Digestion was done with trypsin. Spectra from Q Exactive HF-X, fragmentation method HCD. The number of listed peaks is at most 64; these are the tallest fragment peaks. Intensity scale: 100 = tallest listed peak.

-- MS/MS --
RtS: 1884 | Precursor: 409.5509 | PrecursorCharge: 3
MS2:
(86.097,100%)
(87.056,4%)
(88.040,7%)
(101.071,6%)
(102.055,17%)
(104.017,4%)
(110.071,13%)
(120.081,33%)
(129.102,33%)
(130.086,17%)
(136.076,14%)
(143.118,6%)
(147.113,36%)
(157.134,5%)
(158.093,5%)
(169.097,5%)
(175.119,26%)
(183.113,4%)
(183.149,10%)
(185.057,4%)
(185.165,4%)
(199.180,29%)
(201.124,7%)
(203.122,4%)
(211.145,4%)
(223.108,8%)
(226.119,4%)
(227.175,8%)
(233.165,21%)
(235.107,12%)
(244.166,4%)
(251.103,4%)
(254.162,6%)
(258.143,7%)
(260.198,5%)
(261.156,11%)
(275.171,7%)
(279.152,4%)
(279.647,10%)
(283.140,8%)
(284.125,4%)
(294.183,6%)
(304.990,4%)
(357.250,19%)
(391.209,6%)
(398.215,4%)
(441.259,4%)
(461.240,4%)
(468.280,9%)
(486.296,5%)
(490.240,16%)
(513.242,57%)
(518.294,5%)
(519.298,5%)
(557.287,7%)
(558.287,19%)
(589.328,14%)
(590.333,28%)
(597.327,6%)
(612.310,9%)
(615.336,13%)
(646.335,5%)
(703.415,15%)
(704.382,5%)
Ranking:
- RPGSDVEEPIK (confidence 99%)
Formula: C52H87N15O19; Theoretical neutral mass: 1225.6303 Da; Explained intensity: 44%; Cleavages seen: 8 of 10; Measured neutral mass: 1225.631 Da; Residues the ladder does not order: R1-P2, G3-S4
Peak identities:
immonium L/I: 86.097
b5: 513.242
y1: 147.113
y1-H2O: 129.102
y3: 357.250
immonium E: 102.055
y1-NH3: 130.086
y5: 615.336
b6: 612.310
y4-H2O: 468.280
immonium D: 88.040
b2: 254.162
y5-H2O: 597.327
y4: 486.296
y2: 260.198
b4: 398.215